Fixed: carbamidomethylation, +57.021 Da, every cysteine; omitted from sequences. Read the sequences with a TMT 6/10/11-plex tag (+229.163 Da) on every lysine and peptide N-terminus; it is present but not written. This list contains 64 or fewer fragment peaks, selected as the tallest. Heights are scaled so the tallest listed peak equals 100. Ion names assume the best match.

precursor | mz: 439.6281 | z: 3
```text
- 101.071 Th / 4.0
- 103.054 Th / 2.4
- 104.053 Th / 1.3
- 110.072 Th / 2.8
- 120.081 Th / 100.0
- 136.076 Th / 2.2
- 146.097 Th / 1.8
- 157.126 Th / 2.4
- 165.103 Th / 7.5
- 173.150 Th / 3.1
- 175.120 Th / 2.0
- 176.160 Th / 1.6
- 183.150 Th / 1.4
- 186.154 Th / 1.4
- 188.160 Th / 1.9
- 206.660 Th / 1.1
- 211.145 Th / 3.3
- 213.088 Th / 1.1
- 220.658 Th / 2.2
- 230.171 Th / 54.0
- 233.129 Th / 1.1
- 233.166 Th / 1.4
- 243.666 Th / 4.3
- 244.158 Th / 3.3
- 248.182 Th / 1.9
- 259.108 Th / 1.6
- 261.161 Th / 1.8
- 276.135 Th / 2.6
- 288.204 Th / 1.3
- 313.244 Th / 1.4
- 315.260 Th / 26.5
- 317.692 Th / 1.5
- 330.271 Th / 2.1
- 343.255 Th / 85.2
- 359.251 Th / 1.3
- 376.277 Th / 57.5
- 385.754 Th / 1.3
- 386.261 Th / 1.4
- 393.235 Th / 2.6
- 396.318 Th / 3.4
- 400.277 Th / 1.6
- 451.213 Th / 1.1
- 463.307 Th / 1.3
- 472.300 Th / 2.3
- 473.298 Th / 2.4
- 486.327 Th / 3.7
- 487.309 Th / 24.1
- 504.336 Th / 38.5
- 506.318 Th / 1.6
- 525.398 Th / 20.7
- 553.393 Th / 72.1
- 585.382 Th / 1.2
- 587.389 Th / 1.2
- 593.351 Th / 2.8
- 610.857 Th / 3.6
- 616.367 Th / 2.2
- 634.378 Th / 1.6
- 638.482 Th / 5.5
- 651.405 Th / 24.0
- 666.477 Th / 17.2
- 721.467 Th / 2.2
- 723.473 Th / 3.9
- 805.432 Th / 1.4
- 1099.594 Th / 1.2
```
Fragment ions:
ion	m/z
y1	376.277
y2	504.336
y3	651.405
b1	343.255
b3	553.393
b4	666.477
y1-NH3	359.251
y2-H2O	486.327
y2-NH3	487.309
y2-NH3++	244.158
y3-NH3	634.378
y3-NH3++	317.692
a1	315.260
a3	525.398
a4	638.482
PL-CO internal	183.150
PL internal	211.145
IF-CO internal	233.166
IF internal	261.161
FQ internal	276.135
imm Q	101.071
imm F	120.081
intact tag	230.171
Putative peptide: IPLIFQK 0.99
Modifications: only the fixed ones; Formula: C59[13C]8H111N11[15N]2O13; Calculated monoisotopic mass: 1315.8633 Da; Matched intensity: 86%; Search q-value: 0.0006; Protein: Rho GTPase-activating protein 18 (ARHGAP18, Q8N392)

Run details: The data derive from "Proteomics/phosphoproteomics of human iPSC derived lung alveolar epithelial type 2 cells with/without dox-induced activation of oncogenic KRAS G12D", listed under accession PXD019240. Sampled organism(s): Homo sapiens. The protease used was trypsin. Spectra from Q Exactive HF-X. These are deconvoluted peaks, so an ion of higher charge, the precursor included, can appear at its 1+ m/z.